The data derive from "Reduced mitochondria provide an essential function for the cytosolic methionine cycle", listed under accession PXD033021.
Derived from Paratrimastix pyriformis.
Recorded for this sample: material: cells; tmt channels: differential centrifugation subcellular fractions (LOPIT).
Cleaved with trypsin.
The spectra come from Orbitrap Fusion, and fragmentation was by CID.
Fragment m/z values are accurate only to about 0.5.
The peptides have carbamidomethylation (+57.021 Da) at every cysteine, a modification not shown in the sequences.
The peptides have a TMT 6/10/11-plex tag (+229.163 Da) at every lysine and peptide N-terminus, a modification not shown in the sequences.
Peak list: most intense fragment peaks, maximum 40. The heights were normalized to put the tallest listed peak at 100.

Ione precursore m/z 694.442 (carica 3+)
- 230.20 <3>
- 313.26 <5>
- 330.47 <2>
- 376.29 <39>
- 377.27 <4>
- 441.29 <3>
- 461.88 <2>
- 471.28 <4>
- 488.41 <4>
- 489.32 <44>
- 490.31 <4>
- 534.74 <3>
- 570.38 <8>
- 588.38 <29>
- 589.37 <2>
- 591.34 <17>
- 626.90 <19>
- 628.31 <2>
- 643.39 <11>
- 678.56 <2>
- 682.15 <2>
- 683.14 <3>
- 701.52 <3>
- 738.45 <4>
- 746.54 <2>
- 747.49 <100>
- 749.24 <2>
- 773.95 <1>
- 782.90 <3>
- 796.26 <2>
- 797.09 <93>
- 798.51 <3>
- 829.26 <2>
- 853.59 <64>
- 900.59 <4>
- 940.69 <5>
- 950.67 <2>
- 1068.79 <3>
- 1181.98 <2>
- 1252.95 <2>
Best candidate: TALQPSIQIAQLVLK
ID confidence: confident, 99%
Modified residues: only the fixed ones; Calculated monoisotopic mass: 2080.3026 Da; Explained intensity: 91%; Bonds covered: 9 of 14; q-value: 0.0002; From protein: 26S proteasome non-ATPase regulatory subunit 4 (PAPYR_1174, A0ABQ8USA9); Residues: 257-271
Identified fragments: y1 376.29, y2 489.32, y3 588.38, y4 701.52, y6 900.59, b4 643.39, b7 940.69, b8 1068.79, b8 2+ 534.74, b9 2+ 591.34, b10 2+ 626.90, b12 2+ 747.49, b13 2+ 797.09, b14 2+ 853.59, y3-H2O 570.38, b7-H2O 2+ 461.88, b11-H2O 2+ 682.15, b12-H2O 2+ 738.45, y1 M+1 377.27, y2 M+1 490.31, y3 M+1 589.37